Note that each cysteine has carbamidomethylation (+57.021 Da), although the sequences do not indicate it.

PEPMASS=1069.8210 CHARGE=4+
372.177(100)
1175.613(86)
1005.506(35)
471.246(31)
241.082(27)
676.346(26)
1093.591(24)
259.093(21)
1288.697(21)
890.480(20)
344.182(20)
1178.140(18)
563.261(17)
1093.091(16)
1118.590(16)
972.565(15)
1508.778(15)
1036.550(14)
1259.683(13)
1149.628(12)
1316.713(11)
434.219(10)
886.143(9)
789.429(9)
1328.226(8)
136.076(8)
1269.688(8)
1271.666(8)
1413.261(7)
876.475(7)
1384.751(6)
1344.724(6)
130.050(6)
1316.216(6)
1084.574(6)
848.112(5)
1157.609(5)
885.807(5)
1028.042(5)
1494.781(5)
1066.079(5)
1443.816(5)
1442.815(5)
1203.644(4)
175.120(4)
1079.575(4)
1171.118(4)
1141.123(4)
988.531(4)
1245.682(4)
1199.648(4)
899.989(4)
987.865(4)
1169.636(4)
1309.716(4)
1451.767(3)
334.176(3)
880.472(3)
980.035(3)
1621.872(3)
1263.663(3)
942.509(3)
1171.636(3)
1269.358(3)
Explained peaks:
* 130.05 = b1+
* 136.08 = imm. Y
* 175.12 = y1+
* 241.08 = b2-H2O+
* 259.09 = b2+
* 334.18 = int LGY
* 344.18 = a3+
* 372.18 = b3+
* 434.22 = y3+
* 471.25 = b4+
* 563.26 = y4+
* 676.35 = y5+
* 789.43 = y6+
* 848.11 = b23+++
* 885.81 = b24+++
* 886.14 = b24+++ iso1
* 890.48 = y7+
* 942.51 = b26+++
* 1005.51 = y8+
* 1118.59 = y9+
* 1171.12 = b21++
* 1175.61 = y10+
* 1269.36 = y34+++
* 1269.69 = y34+++ iso1
* 1271.67 = b23++
* 1288.70 = y11+
* 1384.75 = b25++
* 1413.26 = b26++
* 1442.82 = b13+
* 1443.82 = b13+ iso1
* 1451.77 = y12+
* 1494.78 = b27++
* 1508.78 = y13+
* 1621.87 = y14+
Call: (ac)-SELVPEPRPKPAVPMKPMSINSNLLGYIGIDTIIEQMR, 99%
Formula: C190H315N49O56S3 | Monoisotopic mass: 4275.2469 Da | Mass error: +1.9 ppm | Intensity explained: 71% | Bond coverage: 20 of 37 | Neutral mass: 4275.255 Da | Residues the ladder does not order: P5-V13, P14-N21, S22-N23, Q36-M37

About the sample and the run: The sample was prepared from Homo sapiens. Fragmentation = HCD.